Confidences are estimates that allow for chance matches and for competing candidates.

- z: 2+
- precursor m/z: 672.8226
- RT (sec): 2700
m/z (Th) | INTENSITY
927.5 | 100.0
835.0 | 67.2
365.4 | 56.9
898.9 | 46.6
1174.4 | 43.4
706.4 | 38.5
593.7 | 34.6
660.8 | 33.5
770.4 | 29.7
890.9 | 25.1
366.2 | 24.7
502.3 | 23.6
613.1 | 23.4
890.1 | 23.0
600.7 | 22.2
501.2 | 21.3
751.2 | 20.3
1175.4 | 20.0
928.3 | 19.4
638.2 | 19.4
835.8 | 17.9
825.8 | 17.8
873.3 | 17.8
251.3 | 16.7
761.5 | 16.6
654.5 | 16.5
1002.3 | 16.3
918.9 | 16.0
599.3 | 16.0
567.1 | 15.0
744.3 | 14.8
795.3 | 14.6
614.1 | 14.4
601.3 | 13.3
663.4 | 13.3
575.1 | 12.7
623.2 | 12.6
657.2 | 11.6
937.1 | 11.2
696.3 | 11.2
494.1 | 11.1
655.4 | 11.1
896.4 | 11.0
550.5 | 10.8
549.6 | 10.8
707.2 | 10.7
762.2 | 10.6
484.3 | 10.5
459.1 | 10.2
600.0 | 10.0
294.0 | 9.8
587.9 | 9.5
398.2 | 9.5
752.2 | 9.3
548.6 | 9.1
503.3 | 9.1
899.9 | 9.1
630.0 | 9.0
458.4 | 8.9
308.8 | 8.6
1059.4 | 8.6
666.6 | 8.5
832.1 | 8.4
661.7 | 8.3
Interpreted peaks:
- y10, 1174.4
- y10 isotope, 1175.4
- y7, 873.3
- y8, 1002.3
- y6, 744.3
- b6, 601.3
- y11++, 623.2
- y5, 657.2
- y4, 494.1
- y2, 294.0
- y10++, 587.9
Best candidate: VAGDEESYTVFK - very likely
PTMs: none
Elemental formula: C60H89N13O22
Monoisotopic mass: 1343.6245 Da
Bond coverage: 8 of 11
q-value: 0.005
Neutral mass: 1343.631 Da
Residues the ladder does not order: G3-D4, T9-V10, F11-K12

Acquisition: Proteins were proteolysed with trypsin. MS2 fragmentation method: CID. Low-resolution MS/MS; allow 0.5 m/z on fragment masses.